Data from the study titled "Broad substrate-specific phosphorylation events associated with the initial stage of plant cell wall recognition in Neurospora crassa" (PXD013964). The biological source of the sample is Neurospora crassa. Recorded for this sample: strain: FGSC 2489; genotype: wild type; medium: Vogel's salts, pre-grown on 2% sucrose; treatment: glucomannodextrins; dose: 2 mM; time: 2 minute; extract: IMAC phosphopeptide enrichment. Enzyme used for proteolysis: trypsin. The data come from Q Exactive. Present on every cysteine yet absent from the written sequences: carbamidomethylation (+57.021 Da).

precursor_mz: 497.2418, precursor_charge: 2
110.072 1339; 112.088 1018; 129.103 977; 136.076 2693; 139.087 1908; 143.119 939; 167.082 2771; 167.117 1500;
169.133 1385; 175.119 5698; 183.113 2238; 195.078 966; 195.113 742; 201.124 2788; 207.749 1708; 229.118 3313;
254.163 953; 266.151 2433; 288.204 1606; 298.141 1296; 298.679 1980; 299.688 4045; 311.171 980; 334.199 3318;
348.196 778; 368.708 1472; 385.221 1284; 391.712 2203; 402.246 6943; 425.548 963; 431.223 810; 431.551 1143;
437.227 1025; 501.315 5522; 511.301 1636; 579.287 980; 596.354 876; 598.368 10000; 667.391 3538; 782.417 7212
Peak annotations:
m/z 175.119: y1
m/z 288.204: y2
m/z 402.246: y3
m/z 501.315: y4
m/z 598.368: y5
m/z 299.688: y5^2
m/z 229.118: b2
m/z 385.221: y3-17
m/z 667.391: y6-98
m/z 334.199: y6-98^2
m/z 782.417: y7-98
m/z 391.712: y7-98^2
m/z 298.141: b3-98
m/z 201.124: a2
m/z 311.171: internal-PVN
m/z 112.088: immonium R-17
Sequence: LDS[+79.9663]PVNIR [almost certain, 99%]
Mods: phosphorylation on S3; Mass error: -0.2 ppm; Intensity explained: 64%; From protein: Proteophosphoglycan 5 (NCU06223, Q7SBT2); Residues: 496-503